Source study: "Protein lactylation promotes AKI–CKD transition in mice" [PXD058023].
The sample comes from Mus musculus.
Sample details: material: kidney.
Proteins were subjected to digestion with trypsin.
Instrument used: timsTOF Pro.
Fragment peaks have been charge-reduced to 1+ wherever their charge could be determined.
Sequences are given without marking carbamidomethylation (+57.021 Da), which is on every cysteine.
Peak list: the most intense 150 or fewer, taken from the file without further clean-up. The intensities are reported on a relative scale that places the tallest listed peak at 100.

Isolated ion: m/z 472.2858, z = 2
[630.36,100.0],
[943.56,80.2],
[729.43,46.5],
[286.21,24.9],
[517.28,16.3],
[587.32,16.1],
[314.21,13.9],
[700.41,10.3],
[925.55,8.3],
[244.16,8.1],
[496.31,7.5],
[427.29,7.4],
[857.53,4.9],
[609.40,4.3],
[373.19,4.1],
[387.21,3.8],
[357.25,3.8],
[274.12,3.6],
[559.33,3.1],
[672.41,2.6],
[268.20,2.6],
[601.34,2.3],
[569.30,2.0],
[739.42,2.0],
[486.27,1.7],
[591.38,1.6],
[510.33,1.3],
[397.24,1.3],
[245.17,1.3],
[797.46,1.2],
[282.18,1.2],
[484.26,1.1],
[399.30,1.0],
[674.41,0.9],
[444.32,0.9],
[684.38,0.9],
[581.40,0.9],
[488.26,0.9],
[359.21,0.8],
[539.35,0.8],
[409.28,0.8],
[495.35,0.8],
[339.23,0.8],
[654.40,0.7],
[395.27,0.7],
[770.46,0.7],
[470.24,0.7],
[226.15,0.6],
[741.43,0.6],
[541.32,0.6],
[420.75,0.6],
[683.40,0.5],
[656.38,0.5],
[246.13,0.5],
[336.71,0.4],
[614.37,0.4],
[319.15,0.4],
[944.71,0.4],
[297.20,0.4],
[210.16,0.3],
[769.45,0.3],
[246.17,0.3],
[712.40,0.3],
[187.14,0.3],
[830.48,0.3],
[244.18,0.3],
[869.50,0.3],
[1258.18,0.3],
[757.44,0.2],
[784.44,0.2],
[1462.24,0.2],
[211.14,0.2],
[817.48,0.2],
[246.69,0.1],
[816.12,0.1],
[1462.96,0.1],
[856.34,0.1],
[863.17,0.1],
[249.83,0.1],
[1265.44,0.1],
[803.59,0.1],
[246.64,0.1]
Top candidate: K(+86.04)VICIPK
Match confidence: 90%
Calculated mass: 942.5572 Da | Explained intensity: 86% | Bonds covered: 6 of 6 | Protein match: Aldo-keto reductase family 1 member A1 (Akr1a1, Q9JII6) | Precursor neutral mass: 942.557 Da | Order taken from the database: none
Assigned peaks: 244.16 [y2], 357.25 [y3], 517.28 [y4], 630.36 [y5], 729.43 [y6], 314.21 [b2], 427.29 [b3], 587.32 [b4], 700.41 [b5], 797.46 [b6], 226.15 [y2-H2O], 712.40 [y6-NH3], 409.28 [b3-H2O], 187.14 [a1], 286.21 [a2], 399.30 [a3], 559.33 [a4], 672.41 [a5], 943.56 [parent], 211.14 [internal IP], 274.12 [internal IC], 373.19 [internal VIC], 387.21 [internal ICI], 484.26 [internal ICIP], 486.27 [internal VICI], 245.17 [y2 isotope]